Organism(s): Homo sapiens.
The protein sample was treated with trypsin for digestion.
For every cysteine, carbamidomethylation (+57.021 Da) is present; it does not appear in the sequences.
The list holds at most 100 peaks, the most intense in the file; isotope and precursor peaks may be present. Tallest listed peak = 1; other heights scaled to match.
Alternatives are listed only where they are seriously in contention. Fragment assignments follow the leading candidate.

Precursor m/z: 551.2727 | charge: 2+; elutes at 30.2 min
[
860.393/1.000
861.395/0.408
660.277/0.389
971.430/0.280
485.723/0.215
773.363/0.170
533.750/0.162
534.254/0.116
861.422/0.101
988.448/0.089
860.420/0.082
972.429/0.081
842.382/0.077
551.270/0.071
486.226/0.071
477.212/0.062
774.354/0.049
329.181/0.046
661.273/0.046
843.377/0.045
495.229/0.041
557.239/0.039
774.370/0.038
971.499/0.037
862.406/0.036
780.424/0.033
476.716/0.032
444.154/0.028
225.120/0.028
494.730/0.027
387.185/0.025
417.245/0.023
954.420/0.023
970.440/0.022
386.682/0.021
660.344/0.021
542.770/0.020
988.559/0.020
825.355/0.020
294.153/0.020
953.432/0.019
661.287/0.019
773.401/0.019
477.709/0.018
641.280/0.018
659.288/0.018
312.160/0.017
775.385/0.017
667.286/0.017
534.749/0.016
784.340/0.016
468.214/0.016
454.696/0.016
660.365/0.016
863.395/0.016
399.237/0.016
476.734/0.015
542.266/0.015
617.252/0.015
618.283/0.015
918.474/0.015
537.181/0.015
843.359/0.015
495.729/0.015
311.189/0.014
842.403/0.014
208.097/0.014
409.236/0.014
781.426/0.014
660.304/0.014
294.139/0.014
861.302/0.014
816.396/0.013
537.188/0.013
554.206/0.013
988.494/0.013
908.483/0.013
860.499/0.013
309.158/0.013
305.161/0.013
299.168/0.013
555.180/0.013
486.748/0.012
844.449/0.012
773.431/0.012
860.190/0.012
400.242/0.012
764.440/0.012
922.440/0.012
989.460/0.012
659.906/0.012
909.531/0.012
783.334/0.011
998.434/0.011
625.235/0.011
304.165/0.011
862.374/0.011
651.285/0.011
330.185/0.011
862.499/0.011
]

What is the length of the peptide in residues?
8 residues long.

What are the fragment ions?
y2+ = 304.165 | y3+ = 417.245 | y4+ = 660.277 | y5+ = 773.363 | y5++ = 387.185 | y6+ = 860.393 | y7+ = 988.448 | y7++ = 494.730 | b3+ = 329.181 | y3-H2O+ = 399.237 | y6-H2O+ = 842.382 | y6-NH3+ = 843.359 | y7-H2O+ = 970.440 | y7-NH3+ = 971.430 | y7-H2O++ = 485.723 | b2-NH3+ = 225.120 | b3-NH3+ = 312.160 | b5-H2O+ = 667.286 | parent-H2O++ = 542.266 | parent++ = 551.270 | internal-SIY(ph) = 444.154 | internal-SIY(ph)L = 557.239 | b3+ isotope = 330.185 | y7-H2O++ isotope = 486.226 | y7-NH3+ isotope = 972.429 | y7+ isotope = 989.460

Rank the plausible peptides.
IQSIY(ph)LER
Match confidence: almost certain

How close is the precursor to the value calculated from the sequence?
The calculated m/z equals 551.2706; accordingly, the error equals +3.7 ppm.

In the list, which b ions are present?
b3.

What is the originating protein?
U3 small nucleolar RNA-associated protein 18 homolog (UTP18, Q9Y5J1), residues 288 to 295.